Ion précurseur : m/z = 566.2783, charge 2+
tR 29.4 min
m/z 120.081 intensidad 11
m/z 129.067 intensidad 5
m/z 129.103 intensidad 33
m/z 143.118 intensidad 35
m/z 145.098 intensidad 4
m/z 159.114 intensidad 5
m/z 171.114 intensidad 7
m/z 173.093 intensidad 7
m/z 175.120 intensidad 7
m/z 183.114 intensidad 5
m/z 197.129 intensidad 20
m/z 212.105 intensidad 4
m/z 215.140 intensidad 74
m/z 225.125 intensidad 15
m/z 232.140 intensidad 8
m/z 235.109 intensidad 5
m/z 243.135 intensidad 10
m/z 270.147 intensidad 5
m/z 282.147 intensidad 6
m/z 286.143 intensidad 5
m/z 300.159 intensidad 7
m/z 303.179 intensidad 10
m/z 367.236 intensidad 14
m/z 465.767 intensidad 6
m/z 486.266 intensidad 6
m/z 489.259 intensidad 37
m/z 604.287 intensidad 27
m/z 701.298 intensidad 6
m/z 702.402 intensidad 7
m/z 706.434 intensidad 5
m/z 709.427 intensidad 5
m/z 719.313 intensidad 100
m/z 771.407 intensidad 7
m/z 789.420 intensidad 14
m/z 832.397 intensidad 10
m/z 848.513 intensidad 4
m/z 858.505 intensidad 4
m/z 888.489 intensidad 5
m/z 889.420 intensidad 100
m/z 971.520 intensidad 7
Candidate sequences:
  EIGIDDWAGR [99%]
PTMs: none
Elemental formula: C49H74N14O17
Theoretical neutral mass: 1130.5356 Da
Share of listed intensity explained: 72%
Residues whose order the peaks leave open: E1-I2
Matched peaks: 889.420 y8; 719.313 y6; 215.140 a2; 489.259 y4; 143.118 int(IG-CO); 604.287 y5; 225.125 b2-H2O; 243.135 b2; 303.179 y3; 832.397 y7; 232.140 y2; 171.114 int(IG); 300.159 b3; 175.120 y1; 701.298 y6-H2O; 282.147 b3-H2O; 129.067 int(AG); 286.143 int(GID)

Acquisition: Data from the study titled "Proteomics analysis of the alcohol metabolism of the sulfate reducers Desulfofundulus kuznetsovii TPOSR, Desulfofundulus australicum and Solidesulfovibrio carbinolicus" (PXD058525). The sample: material: cells; genotype: wild type; treatment: electron donor: methanol; dose: 20 mM; medium: sulfate basal medium with cobalt and vitamin B12; time: mid-exponential phase. Digest: trypsin. These are HCD spectra acquired on Orbitrap Exploris 480.